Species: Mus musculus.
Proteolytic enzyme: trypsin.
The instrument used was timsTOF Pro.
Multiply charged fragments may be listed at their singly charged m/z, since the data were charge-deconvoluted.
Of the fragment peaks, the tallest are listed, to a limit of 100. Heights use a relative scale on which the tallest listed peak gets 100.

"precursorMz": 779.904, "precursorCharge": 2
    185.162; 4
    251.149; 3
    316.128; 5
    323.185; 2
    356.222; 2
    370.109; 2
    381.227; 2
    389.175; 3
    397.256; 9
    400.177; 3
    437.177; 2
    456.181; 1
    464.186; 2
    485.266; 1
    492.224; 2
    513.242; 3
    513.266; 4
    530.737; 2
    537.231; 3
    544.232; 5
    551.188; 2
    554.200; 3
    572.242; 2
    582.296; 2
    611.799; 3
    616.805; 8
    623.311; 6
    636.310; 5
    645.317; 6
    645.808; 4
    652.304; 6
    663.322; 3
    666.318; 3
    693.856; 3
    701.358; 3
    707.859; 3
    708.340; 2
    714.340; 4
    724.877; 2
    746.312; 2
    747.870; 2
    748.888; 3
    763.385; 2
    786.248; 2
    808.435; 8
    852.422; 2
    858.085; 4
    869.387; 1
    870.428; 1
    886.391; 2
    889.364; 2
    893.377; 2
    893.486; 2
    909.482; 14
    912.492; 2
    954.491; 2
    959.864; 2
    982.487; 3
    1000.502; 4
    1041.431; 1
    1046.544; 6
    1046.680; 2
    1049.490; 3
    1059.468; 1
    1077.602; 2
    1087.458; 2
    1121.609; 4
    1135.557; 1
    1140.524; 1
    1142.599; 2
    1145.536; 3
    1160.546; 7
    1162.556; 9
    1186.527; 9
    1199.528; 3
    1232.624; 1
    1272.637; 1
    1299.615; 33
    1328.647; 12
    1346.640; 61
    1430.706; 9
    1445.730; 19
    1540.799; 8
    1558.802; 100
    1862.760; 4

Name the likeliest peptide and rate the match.
  IVGGGEHTTFYHLK | 99%

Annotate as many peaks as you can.
1558.802 [parent] | 1346.640 [y12] | 1299.615 [b12] | 1445.730 [y13] | 909.482 [y7] | 1328.647 [y12-H2O] | 1162.556 [b11] | 397.256 [y3] | 808.435 [y6] | 616.805 [y10++] | 645.317 [y11++] | 1046.544 [y8] | 636.310 [y11-H2O++] | 185.162 [a2] | 513.266 [b6] | 251.149 [internal HL] | 852.422 [b9]

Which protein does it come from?
ADAM4b (Q6IMH8), residues 588 to 601 (not unique: other genes encoding it, 1).